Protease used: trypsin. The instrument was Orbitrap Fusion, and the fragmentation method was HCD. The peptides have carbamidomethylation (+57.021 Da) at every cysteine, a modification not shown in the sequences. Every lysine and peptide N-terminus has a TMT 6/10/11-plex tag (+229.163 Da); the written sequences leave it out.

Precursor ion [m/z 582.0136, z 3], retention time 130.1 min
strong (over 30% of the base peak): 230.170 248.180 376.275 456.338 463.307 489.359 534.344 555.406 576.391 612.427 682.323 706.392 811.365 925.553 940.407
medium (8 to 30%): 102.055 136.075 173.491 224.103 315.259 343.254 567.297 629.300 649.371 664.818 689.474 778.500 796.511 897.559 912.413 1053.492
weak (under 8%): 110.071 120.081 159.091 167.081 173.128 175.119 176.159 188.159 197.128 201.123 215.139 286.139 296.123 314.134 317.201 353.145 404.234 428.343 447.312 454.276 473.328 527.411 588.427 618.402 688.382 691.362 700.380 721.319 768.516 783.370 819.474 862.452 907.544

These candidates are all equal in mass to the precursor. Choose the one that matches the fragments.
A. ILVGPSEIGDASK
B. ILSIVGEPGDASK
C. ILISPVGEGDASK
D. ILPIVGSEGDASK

The answer is ILVGPSEIGDASK, option A. Matched ions (b and y): 12 for A, 7 for B, 7 for C and 7 for D.

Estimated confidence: 99%
Assignments: 102.06 immonium E; 230.17 tag ion; 286.14 internal IGD; 296.12 internal PSE-H2O; 314.13 internal PSE; 315.26 a1; 343.25 b1; 376.28 y1; 428.34 a2; 456.34 b2; 463.31 y2; 527.41 a3; 534.34 y3; 555.41 b3; 612.43 b4; 649.37 y4; 688.38 y5-H2O; 706.39 y5; 768.52 a6; 778.50 b6-H2O; 796.51 b6; 819.47 y6; 897.56 a7; 907.54 b7-H2O; 925.55 b7
Probably mixed in: SSYDEEIISLK, charge 3, m/z 581.33; its peaks: 404.23 b2; 489.36 y2; 567.30 b3; 576.39 y3; 682.32 b4; 689.47 y4; 811.37 b5; 940.41 b6; 1053.49 b7